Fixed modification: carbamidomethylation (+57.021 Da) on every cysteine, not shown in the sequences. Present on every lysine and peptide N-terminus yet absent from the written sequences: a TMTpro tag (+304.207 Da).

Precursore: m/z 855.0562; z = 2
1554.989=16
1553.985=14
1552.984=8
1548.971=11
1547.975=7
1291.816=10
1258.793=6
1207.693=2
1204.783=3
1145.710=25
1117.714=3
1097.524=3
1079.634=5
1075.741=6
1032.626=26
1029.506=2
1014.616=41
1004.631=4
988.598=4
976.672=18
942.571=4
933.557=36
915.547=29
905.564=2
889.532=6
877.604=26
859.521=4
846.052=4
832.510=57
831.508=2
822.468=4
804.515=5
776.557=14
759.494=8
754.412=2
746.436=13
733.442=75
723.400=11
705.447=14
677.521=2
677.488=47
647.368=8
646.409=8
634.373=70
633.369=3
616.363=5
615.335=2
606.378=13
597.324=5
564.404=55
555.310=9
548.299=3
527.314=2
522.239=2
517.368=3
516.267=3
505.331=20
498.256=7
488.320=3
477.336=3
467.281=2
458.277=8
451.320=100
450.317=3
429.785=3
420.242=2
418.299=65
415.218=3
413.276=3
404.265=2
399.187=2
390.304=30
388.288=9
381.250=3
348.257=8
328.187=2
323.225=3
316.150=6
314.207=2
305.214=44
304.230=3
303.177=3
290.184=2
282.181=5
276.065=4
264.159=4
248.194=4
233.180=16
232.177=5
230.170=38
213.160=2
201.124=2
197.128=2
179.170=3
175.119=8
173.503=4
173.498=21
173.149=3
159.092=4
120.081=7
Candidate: LSEVVTVILK
Reliability: almost certain
Modified residues: only the fixed ones
Error: -1.0 ppm
Share of listed intensity explained: 71%
Cleavages seen: 9 of 9
Neutral mass: 1708.098 Da
Stretches of unproven order: none
Peaks accounted for: 201.124: internal-VT, 213.160: internal-VI, 305.214: whole tag, 314.207: internal-TVI, 316.150: internal-SEV, 328.187: internal-EVV, 390.304: a1, 413.276: internal-VTVI, 415.218: internal-SEVV, 418.299: b1, 451.320: y1, 477.336: a2, 505.331: b2, 564.404: y2, 606.378: a3, 616.363: b3-18, 634.373: b3, 646.409: y9(2+), 677.488: y3, 705.447: a4, 733.442: b4, 776.557: y4, 804.515: a5, 832.510: b5, 846.052: prec-18(2+), 877.604: y5, 905.564: a6, 915.547: b6-18, 933.557: b6, 976.672: y6, 1004.631: a7, 1014.616: b7-18, 1032.626: b7, 1075.741: y7, 1117.714: a8, 1145.710: b8, 1204.783: y8, 1258.793: b9, 1291.816: y9

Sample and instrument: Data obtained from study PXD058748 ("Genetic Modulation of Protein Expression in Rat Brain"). The biological source of the sample is Rattus norvegicus. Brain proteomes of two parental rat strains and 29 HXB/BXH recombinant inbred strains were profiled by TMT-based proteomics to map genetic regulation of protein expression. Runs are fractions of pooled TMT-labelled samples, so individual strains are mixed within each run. The sample: material: whole brain. Enzyme used for proteolysis: trypsin. The instrument was Orbitrap Fusion, and the fragmentation method was HCD.